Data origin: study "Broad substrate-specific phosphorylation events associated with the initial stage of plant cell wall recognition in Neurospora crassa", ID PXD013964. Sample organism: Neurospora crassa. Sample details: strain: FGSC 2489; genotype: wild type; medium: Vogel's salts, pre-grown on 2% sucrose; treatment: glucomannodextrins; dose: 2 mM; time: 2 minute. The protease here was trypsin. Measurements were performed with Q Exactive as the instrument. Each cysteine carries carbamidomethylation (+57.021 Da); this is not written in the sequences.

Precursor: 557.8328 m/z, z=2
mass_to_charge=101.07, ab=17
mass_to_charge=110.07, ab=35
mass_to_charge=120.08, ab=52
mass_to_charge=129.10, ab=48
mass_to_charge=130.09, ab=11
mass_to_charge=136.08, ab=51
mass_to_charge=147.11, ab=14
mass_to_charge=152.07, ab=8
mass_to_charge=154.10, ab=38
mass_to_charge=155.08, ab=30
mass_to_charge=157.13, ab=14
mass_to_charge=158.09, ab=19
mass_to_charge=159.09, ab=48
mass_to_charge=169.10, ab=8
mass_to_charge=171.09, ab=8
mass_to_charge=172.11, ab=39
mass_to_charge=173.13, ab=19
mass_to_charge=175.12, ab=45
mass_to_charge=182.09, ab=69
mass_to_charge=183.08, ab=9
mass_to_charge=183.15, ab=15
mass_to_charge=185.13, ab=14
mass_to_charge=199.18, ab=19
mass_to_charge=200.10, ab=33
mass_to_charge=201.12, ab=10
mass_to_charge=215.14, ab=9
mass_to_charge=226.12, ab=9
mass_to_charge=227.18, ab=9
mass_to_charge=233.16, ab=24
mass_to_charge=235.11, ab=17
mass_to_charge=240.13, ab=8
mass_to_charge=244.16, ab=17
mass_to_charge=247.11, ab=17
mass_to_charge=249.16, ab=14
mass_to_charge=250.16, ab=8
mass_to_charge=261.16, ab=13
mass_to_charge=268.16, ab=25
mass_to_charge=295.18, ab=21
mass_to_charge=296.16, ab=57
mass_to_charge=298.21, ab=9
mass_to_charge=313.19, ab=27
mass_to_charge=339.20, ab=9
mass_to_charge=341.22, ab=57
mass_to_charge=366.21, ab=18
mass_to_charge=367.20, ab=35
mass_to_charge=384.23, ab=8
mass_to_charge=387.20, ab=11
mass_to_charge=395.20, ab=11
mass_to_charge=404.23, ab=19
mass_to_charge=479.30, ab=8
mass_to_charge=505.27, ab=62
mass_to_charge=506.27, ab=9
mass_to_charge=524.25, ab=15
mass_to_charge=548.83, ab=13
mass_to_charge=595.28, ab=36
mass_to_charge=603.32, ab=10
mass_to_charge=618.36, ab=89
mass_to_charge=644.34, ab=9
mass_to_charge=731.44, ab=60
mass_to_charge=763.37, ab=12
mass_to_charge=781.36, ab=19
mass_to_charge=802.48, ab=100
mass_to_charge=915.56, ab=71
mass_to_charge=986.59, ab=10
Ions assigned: 101.07 (a1+); 157.13 (int AI-CO); 158.09 (y1-NH3+); 172.11 (a2+); 175.12 (y1+); 182.09 (b2-H2O+); 183.08 (b2-NH3+); 185.13 (int AI); 199.18 (int LL-CO); 200.10 (b2+); 215.14 (int LT); 227.18 (int LL); 295.18 (b3-H2O+); 296.16 (b3-NH3+); 298.21 (int IAL); 313.19 (b3+); 366.21 (b4-H2O+); 367.20 (b4-NH3+); 384.23 (b4+); 387.20 (y4-NH3+); 404.23 (y4+); 479.30 (b5-H2O+); 505.27 (y5+); 548.83 (precursor-H2O++); 618.36 (y6+); 731.44 (y7+); 802.48 (y8+); 915.56 (y9+)
Best match: QAIALLTTGAR [near certain, 99%]
Chemical formula: C48H87N15O15 | Share of listed intensity explained: 55% | Cleavages seen: 7 of 10 | Taxon: Neurospora crassa | Precursor neutral mass: 1113.651 Da